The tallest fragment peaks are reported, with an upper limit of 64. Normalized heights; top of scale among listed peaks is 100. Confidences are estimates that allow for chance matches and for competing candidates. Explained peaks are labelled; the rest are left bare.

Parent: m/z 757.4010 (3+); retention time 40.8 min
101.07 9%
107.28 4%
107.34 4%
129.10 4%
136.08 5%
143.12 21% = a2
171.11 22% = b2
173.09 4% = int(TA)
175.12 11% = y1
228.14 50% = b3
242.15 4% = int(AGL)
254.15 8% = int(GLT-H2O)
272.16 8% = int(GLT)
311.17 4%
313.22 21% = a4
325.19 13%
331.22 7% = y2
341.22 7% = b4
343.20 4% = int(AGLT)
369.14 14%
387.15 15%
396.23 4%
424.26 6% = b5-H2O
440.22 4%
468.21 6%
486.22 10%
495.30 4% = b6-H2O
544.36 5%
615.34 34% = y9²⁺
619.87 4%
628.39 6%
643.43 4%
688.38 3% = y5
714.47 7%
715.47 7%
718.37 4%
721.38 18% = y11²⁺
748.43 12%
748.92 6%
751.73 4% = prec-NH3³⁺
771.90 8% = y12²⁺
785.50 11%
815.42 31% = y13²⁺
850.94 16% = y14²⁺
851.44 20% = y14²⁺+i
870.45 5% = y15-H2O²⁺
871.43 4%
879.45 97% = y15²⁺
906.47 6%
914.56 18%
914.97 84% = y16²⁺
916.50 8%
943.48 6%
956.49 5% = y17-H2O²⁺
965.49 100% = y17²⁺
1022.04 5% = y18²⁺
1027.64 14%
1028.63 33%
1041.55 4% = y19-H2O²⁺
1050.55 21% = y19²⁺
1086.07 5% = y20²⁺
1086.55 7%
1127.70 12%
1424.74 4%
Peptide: VAGLTAGASTPDWIIEEVERR
Match probability: 99%
PTMs: none
Calculated mass: 2269.1703 Da
Bond coverage: 14 of 20
Precursor neutral mass: 2269.181 Da
Order not fixed by the main ion series: P11-D12, W13-E16, E17-E19

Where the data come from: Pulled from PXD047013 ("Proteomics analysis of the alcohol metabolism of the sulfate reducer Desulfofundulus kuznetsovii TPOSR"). Organism: Desulfofundulus sp. TPOSR. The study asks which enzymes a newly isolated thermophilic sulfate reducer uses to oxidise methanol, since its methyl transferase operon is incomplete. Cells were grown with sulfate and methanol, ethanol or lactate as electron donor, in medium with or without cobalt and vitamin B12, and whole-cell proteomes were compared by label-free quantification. Experimental condition: strain: TPOSR (DSM 110707); genome: GCF_011393055.1; material: cells; treatment: lactate (20 mM) as electron donor; time: mid-exponential phase. Proteins were cut into peptides with trypsin. Spectra were recorded on Orbitrap Exploris 480 using HCD fragmentation.